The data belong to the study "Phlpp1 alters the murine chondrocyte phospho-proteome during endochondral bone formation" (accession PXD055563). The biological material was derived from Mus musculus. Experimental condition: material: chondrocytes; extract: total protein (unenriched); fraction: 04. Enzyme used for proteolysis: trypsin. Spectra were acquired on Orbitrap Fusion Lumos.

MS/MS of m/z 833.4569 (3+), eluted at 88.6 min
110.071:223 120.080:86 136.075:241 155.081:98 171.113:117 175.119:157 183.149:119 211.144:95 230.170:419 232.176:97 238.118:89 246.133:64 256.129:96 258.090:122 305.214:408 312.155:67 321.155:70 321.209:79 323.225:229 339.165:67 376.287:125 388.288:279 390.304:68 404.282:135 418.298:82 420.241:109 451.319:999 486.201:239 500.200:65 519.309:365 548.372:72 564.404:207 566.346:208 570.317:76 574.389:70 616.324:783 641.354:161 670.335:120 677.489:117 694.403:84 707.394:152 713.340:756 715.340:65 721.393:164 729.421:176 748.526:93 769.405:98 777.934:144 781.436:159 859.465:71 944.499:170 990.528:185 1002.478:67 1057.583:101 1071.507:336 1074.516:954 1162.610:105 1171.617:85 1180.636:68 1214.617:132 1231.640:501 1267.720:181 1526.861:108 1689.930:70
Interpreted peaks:
136.075 imm. Y
183.149 internal PL-CO
211.144 internal PL
258.090 internal PC(+57.02)
305.214 tag ion
376.287 a1+
404.282 b1+
451.319 y1+
486.201 internal PC(+57.02)ID
519.309 b2+
566.346 y2+
616.324 b8++
694.403 y3+
721.393 b10++
729.421 b4-NH3+
777.934 b11++
781.436 y4+
859.465 b12++
944.499 y5+
990.528 y14++
1057.583 y6+
1214.617 b8-NH3+
1231.640 b8+
1267.720 y8+
Sequence: (+304.21)-VDARPC(+57.02)IDPLLYSQDK(+304.21)
Assignment confidence: 99%
Molecular formula: C98[13C]14H182N24[15N]4O33S; Bond coverage: 9 of 15; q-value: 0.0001; Protein match: GDP-fucose protein O-fucosyltransferase 2 (Pofut2, Q8VHI3); Position in protein: 156-171; Observed mass: 2497.349 Da; Order not shown by the fragments: A3-D8, P9-L10